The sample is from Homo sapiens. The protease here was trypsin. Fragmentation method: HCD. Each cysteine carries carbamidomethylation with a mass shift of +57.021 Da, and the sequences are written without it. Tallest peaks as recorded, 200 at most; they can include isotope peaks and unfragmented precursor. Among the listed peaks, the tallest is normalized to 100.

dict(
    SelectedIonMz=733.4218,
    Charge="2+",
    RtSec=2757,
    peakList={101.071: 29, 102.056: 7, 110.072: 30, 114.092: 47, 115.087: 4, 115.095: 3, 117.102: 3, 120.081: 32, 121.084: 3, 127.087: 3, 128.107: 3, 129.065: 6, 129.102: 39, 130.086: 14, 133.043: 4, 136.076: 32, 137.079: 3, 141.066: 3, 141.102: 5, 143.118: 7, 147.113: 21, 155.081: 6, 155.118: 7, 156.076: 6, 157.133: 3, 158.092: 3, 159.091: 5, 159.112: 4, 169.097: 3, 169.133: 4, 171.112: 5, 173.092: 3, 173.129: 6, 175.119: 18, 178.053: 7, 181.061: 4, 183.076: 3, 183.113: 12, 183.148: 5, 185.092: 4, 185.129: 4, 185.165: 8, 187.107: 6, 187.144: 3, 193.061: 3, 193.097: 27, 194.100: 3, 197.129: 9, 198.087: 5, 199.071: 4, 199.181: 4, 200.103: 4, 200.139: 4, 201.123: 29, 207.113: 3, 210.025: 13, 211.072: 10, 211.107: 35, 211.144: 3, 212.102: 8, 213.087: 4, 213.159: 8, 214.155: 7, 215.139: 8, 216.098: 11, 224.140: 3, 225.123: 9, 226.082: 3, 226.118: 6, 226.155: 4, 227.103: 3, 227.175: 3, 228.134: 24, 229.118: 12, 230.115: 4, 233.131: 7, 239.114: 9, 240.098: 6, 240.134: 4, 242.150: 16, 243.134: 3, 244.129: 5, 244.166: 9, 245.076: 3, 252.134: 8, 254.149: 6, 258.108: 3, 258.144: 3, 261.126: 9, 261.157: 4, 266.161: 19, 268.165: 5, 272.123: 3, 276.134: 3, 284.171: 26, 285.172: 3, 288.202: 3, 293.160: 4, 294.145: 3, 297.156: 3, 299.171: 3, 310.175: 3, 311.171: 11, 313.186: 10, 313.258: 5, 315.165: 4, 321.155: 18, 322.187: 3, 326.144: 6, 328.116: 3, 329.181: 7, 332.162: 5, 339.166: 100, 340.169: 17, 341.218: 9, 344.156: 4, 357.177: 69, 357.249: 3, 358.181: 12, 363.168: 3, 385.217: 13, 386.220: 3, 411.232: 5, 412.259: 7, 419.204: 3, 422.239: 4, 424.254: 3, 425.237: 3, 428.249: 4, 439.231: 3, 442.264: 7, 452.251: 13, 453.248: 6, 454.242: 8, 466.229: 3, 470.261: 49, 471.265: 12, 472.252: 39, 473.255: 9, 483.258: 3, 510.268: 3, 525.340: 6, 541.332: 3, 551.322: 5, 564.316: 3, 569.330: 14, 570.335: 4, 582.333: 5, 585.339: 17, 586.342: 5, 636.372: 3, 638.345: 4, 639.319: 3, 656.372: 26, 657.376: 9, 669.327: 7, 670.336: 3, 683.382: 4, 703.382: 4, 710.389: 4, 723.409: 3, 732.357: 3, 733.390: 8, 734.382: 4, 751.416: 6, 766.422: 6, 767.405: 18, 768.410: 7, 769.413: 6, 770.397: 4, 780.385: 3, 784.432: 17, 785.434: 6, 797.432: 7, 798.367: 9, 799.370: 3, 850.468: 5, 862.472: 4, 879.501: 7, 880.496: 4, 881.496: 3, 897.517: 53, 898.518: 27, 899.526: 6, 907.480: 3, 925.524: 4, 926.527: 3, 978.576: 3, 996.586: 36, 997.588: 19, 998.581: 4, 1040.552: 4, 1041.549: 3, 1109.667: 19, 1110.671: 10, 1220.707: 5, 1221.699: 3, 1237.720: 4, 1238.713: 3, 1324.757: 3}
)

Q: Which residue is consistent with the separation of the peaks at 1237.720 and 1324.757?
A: That is a gap of 87.037, so it matches serine (S) (residue mass 87.032).

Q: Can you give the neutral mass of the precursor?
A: In daltons, 1464.829, from (m/z − 1.00728) × 2.

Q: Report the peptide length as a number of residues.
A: 13 amino acid residues.

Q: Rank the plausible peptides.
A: (+42.01)-VSQLVLQAISTHK
P(correct): 99%

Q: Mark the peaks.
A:
immonium Q	101.071
immonium H	110.072
a(1)	114.092
a(1) 13C	115.095
y(1)-H2O	129.102
y(1)-NH3	130.086
y(1)	147.113
internal-AI-CO	157.133
internal-AI	185.129
internal-LV-CO	185.165
internal-SQ-H2O	198.087
internal-QA	200.103
a(2)	201.123
b(2)-H2O	211.107
internal-LV	213.159
internal-QL-CO	214.155
internal-SQ	216.098
b(2)	229.118
internal-TH	239.114
internal-QL	242.150
y(2)-H2O	266.161
y(2)	284.171
y(2) 13C	285.172
internal-LQA	313.186
internal-STH	326.144
a(3)	329.181
b(3)-H2O	339.166
b(3)-H2O 13C	340.169
internal-QLV	341.218
b(3)	357.177
b(3) 13C	358.181
y(3)	385.217
y(3) 13C	386.220
internal-SQLV	428.249
internal-ISTH	439.231
a(4)	442.264
b(4)-H2O	452.251
y(4)-H2O	454.242
b(4)	470.261
b(4) 13C	471.265
y(4)	472.252
y(4) 13C	473.255
a(5)	541.332
b(5)-H2O	551.322
b(5)	569.330
b(5) 13C	570.335
y(5)	585.339
y(5) 13C	586.342
y(6)	656.372
y(6) 13C	657.376
y(7)-H2O	766.422
y(7)-NH3	767.405
y(7)-NH3 13C	768.410
y(7)-NH3 13C2	769.413
y(7)	784.432
y(7) 13C	785.434
y(8)-H2O	879.501
y(8)	897.517
y(8) 13C	898.518
y(8) 13C2	899.526
y(9)-H2O	978.576
y(9)	996.586
y(9) 13C	997.588
y(10)	1109.667
y(10) 13C	1110.671
y(11)-NH3	1220.707
y(11)	1237.720
y(11) 13C	1238.713
y(12)	1324.757

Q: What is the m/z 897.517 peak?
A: m/z 897.517 is assigned as y(8), that is, the last 8 residues (LQAISTHK), charge 1+.

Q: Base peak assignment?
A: The peak at m/z 339.166 comes from b(3)-H2O, that is, the first 3 residues (VSQ), charge 1+ after loss of water.

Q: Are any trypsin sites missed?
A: No site was missed.